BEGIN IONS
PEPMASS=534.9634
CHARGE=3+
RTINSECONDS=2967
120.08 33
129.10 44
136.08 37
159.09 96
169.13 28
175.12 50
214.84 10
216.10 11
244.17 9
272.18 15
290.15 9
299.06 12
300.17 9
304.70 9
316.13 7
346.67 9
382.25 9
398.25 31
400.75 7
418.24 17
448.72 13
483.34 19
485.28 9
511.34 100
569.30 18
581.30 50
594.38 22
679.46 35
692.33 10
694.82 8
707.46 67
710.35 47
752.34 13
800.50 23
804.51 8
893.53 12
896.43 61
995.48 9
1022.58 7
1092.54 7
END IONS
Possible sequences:
* RLQLPVWEYKDR 99%
Modifications: none | Elemental formula: C74H115N21O19 | Monoisotopic mass: 1601.8678 Da | Mass error: +0.3 ppm | Explained intensity: 70% | Cleavages seen: 9 of 11 | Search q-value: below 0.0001 | Observed mass: 1601.868 Da | Residues the ladder does not order: R1-Q3
Fragment matches:
mz,ion
175.12,y1
290.15,y2
418.24,y3
581.30,y4
710.35,y5
896.43,y6
448.72,y6++
1092.54,y8
398.25,b3
511.34,b4
304.70,b5++
707.46,b6
893.53,b7
1022.58,b8
692.33,y5-H2O
346.67,y5-H2O++
483.34,a4
679.46,a6
316.13,WE internal
136.08,imm(Y)
159.09,imm(W)

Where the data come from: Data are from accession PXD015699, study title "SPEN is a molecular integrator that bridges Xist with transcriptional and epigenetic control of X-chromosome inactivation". The sample comes from Mus musculus. Peptides were generated by digestion with trypsin. MS2 spectra: HCD, acquired on Q Exactive HF-X.